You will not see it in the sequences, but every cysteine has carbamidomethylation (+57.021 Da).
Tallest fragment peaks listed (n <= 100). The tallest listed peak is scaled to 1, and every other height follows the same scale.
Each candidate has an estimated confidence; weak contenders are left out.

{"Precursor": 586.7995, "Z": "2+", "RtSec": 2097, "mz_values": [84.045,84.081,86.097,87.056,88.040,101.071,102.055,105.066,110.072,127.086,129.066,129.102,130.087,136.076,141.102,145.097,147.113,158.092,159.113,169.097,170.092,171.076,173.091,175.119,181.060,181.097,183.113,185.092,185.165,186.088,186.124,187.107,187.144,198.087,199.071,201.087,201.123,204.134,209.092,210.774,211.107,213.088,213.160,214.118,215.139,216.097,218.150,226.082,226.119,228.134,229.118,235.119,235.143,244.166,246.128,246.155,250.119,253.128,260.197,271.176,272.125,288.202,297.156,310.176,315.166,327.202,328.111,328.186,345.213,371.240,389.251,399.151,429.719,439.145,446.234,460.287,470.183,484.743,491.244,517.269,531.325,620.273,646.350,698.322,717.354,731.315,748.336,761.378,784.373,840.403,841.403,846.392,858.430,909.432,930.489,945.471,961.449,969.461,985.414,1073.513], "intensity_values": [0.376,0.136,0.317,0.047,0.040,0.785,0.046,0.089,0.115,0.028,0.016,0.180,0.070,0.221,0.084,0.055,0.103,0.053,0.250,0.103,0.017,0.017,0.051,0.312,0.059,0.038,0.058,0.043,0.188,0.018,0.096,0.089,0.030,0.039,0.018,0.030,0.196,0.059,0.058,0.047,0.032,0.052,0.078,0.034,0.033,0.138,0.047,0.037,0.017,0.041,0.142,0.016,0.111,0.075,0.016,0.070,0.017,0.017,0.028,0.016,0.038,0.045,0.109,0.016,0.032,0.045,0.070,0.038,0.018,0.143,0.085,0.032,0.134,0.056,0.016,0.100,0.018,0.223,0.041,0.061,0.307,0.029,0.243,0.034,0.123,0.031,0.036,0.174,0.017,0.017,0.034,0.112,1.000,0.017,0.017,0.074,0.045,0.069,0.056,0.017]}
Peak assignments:
175.119,y(1)
288.202,y(2)
389.251,y(3)
460.287,y(4)
531.325,y(5)
646.350,y(6)
761.378,y(7)
858.430,y(8)
429.719,y(8)^2+
1073.513,y(10)
187.107,b(2)
315.166,b(3)
158.092,y(1)-17
271.176,y(2)-17
371.240,y(3)-18
841.403,y(8)-17
969.461,y(9)-17
484.743,y(9)-18^2+
169.097,b(2)-18
297.156,b(3)-18
159.113,a(2)
145.097,internal AT-28
173.091,internal AT
185.092,internal PD-28
187.144,internal TL-28
198.087,internal SQ-18
213.088,internal PD
215.139,internal TL
216.097,internal SQ
226.119,internal QP
328.111,internal PDD
399.151,internal PDDA
84.045,immonium Q-17
86.097,immonium L/I
88.040,immonium D
101.071,immonium Q
ID: VSQPDDAATLR
How sure: high, 99%
Formula: C48H81N15O19
Precursor error: +1.0 ppm
Matched intensity: 60%
Order not shown by the fragments: none

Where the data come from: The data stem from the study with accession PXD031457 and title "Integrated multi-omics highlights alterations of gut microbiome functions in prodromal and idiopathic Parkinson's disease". Recorded for this sample: organism: human gut metagenome; material: feces. Digestion enzyme: trypsin. The experiment used Q Exactive HF as its mass spectrometer.